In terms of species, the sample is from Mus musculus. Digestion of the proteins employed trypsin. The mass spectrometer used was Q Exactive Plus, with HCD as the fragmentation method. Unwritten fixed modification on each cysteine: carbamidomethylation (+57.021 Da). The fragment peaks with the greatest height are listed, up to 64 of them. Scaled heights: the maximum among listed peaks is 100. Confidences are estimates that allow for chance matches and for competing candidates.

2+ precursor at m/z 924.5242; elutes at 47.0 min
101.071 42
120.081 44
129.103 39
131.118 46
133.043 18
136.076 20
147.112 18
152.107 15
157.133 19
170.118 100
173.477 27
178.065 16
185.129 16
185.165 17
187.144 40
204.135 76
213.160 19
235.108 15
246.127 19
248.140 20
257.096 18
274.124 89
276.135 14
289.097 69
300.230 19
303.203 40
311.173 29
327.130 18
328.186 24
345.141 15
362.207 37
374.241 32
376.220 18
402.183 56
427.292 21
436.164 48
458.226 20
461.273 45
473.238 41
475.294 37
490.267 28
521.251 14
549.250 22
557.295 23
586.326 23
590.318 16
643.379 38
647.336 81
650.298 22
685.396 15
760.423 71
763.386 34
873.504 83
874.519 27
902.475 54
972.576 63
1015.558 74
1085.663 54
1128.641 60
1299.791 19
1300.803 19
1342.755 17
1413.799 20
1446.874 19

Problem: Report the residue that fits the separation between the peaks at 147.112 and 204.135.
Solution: Peak-to-peak difference 57.023; matches glycine (G), residue mass 57.021.

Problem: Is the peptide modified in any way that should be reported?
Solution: Modified: yes (hydroxyisobutyrylation on K5).

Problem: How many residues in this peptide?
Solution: 16 residues.

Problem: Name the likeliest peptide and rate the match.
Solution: ICQFK[hydroxyisobutyryl]LVLLGESAVGK (0.90)

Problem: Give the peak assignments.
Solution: {"y1": 147.112, "y2": 204.135, "y3": 303.203, "y4": 374.241, "y5": 461.273, "y6": 590.318, "y7": 647.336, "y8": 760.423, "y9": 873.504, "y10": 972.576, "y11": 1085.663, "y12": 1299.791, "y13": 1446.874, "b2": 274.124, "b3": 402.183, "b4": 549.250, "b5": 763.386, "y1-H2O": 129.103, "a2": 246.127, "int GESA": 345.141, "int K[hydroxyisobutyryl]LV": 427.292, "int CQF": 436.164, "int FK[hydroxyisobutyryl]L": 475.294, "int QFK[hydroxyisobutyryl]": 490.267, "int CQFK[hydroxyisobutyryl]": 650.298, "immonium Q": 101.071, "immonium F": 120.081, "immonium C(cam)": 133.043, "y12 isotope": 1300.803}

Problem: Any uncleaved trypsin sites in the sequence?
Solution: Missed sites: 0.

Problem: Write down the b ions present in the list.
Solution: b2, b3, b4 and b5.

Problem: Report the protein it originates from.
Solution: Ras-related protein Rab-5A (Rab5a, Q9CQD1), residues 18 to 33 (other genes whose proteins hold it: 2).